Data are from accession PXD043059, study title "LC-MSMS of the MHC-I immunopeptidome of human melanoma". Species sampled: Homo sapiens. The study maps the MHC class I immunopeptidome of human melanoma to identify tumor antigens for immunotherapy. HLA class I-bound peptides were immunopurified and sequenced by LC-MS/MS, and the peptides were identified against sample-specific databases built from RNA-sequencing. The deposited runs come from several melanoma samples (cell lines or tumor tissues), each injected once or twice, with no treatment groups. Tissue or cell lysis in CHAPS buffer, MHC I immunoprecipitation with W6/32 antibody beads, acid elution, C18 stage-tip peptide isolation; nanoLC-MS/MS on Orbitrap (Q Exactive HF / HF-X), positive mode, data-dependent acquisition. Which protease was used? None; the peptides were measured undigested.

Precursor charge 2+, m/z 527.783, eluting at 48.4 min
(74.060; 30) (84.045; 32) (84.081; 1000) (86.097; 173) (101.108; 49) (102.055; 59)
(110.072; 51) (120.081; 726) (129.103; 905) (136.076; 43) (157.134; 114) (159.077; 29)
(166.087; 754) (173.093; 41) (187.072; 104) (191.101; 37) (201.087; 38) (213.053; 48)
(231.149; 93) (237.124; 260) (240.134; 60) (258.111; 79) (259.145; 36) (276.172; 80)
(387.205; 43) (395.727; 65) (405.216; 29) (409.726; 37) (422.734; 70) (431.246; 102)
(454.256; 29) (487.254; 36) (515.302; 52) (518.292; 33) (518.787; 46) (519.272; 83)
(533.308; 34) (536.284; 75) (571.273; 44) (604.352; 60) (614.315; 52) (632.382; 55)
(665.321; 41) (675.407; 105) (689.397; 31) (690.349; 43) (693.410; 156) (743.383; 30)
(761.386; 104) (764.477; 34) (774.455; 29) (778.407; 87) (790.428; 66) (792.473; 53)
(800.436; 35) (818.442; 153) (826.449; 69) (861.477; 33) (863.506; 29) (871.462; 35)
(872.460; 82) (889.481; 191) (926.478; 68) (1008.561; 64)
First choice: KFKEVGEAF
Posterior probability: 98%
Also possible: none in contention
Mods: none
Elemental formula: C50H75N11O14
Calculated monoisotopic mass: 1053.5495 Da
Share of listed intensity explained: 55%
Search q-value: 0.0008
Protein match: DnaJ homolog subfamily C member 7 (DNAJC7, Q99615)
Location: 427-435
Observed mass: 1053.551 Da
What each peak is: 166.087 y1 | 237.124 y2 | 276.172 b2 | 533.308 b4 | 632.382 b5 | 689.397 b6 | 818.442 b7 | 409.726 b7^2 | 889.481 b8 | 761.386 y7-H2O | 259.145 b2-NH3 | 515.302 b4-H2O | 800.436 b7-H2O | 871.462 b8-H2O | 872.460 b8-NH3 | 101.108 a1 | 519.272 precursor-NH3^2 | 258.111 internal GEA | 387.205 internal FKE-H2O | 405.216 internal FKE | 84.045 imm E-H2O | 84.081 imm K-NH3 | 102.055 imm E | 120.081 imm F